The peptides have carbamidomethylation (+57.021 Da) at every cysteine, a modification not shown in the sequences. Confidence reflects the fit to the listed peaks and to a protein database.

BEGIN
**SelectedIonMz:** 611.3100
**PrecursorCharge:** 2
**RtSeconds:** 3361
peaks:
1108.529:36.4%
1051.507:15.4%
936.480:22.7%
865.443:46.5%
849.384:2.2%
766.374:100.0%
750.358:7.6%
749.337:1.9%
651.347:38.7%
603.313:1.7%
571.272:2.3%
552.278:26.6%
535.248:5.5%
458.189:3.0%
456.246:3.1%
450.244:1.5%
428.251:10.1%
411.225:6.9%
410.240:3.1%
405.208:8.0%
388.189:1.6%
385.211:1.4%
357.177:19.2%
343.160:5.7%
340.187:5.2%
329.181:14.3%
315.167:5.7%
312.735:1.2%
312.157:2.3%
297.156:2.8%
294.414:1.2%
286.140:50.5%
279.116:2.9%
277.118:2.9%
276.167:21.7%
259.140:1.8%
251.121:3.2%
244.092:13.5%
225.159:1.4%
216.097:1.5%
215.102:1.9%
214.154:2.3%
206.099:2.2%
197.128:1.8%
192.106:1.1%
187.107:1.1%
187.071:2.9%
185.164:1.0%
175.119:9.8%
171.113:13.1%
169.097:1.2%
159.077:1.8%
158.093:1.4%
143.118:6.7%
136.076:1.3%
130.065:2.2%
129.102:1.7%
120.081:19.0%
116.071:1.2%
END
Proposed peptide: LGDAVDVFETR
Match confidence: very high
Modifications: none
Formula: C53H84N14O19
Cleavages seen: 10 of 10
From protein: Nucleoporin p58/p45 (NUP58, Q9BVL2)
Species: Homo sapiens
Neutral mass: 1220.605 Da
What each peak is: 766.374 is y6 | 286.140 is b3 | 865.443 is y7 | 651.347 is y5 | 1108.529 is y10 | 552.278 is y4 | 936.480 is y8 | 276.167 is y2 | 357.177 is b4 | 120.081 is imm F | 1051.507 is y9 | 329.181 is a4 | 244.092 is int GDA | 171.113 is b2 | 428.251 is a5 | 175.119 is y1 | 405.208 is y3 | 143.118 is a2 | 343.160 is int GDAV | 535.248 is y4-NH3 | 456.246 is b5 | 187.071 is int DA | 277.118 is int FE | 571.272 is b6 | 215.102 is int VD | 159.077 is int DA-CO | 259.140 is y2-NH3 | 385.211 is int AVDV | 158.093 is y1-NH3 | 187.107 is int VD-CO

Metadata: Sample source (organism): Homo sapiens. Precursor fragmentation: HCD.